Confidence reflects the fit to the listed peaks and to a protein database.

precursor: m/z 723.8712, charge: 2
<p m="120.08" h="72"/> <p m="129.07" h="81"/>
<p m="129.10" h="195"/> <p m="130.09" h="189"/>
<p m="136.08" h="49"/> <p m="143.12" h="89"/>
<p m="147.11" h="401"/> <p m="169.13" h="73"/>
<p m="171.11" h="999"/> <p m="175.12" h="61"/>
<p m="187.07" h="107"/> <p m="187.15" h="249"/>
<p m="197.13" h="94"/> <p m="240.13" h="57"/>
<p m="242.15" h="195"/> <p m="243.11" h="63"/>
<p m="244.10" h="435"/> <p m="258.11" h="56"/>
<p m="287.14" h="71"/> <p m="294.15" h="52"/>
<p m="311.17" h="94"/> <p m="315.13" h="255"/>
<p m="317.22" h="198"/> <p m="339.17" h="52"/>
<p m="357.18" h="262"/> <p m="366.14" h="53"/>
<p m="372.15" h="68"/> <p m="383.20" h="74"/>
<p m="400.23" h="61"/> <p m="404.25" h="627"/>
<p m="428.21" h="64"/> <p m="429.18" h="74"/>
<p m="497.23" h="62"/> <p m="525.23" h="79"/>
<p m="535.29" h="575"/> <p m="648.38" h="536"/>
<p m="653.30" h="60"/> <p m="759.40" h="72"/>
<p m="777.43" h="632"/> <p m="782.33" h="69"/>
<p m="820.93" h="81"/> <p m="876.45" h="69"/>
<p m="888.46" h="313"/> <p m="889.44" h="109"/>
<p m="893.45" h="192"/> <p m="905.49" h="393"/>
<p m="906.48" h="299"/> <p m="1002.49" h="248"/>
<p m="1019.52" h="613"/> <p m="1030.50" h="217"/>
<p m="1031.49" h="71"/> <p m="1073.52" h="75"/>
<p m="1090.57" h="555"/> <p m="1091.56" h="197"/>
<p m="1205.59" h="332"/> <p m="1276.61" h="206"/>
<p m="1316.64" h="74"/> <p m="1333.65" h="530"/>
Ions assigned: 129.07: internal GA | 129.10: y1-H2O | 130.09: y1-NH3 | 143.12: a2 | 147.11: y1 | 171.11: b2 | 187.07: internal AD | 242.15: b3 | 243.11: internal NQ | 244.10: internal GAD | 258.11: internal QE | 315.13: internal GADA | 317.22: y3 | 339.17: b4-H2O | 357.18: b4 | 372.15: internal NQE | 404.25: y4 | 428.21: b5 | 429.18: internal DANQ | 525.23: b6-NH3 | 535.29: y5 | 648.38: y6 | 653.30: b7-NH3 | 759.40: y7-H2O | 777.43: y7 | 782.33: b8-NH3 | 888.46: y8-NH3 | 905.49: y8 | 1002.49: y9-NH3 | 1019.52: y9 | 1090.57: y10 | 1205.59: y11 | 1276.61: y12 | 1316.64: y13-NH3 | 1333.65: y13
ID: IGADANQELMSGIK, 99%
Explained intensity: 80% | Cleavages seen: 12 of 13 | Order not fixed by the main ion series: G12-I13

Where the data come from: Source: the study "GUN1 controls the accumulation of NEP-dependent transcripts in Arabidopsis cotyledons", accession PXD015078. Organism(s): Arabidopsis thaliana. The sample: strain: Col-0; genotype: wild type; material: seedlings (cotyledons); treatment: lincomycin; time: 6 days after sowing; extract: soluble protein fraction. The sample was digested using trypsin. For these measurements the instrument was Q Exactive.